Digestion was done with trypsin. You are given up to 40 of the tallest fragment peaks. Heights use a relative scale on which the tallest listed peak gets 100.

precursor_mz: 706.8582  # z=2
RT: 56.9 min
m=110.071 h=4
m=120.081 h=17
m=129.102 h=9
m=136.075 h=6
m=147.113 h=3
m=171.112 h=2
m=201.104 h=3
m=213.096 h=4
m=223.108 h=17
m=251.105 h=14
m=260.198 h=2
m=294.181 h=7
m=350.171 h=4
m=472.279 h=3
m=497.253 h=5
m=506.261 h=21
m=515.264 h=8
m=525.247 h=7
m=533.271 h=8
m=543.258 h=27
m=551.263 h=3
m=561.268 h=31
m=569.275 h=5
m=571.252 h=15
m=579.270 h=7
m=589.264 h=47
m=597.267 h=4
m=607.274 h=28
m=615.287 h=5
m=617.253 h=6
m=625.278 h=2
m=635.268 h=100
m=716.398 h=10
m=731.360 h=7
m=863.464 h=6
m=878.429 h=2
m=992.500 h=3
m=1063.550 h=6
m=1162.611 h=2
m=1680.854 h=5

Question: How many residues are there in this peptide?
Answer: Its length is 12 residues.

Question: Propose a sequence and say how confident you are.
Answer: SYVAEFPIPDFK (prob. 99%)

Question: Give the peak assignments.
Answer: 120.081 (Imm-F), 129.102 (y1-H2O), 136.075 (Imm-Y), 147.113 (y1), 223.108 (a2), 251.105 (b2), 294.181 (y2), 350.171 (b3), 506.261 (y4), 716.398 (y6), 863.464 (y7), 992.500 (y8), 1063.550 (y9), 1162.611 (y10)

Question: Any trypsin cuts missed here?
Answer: Zero missed sites.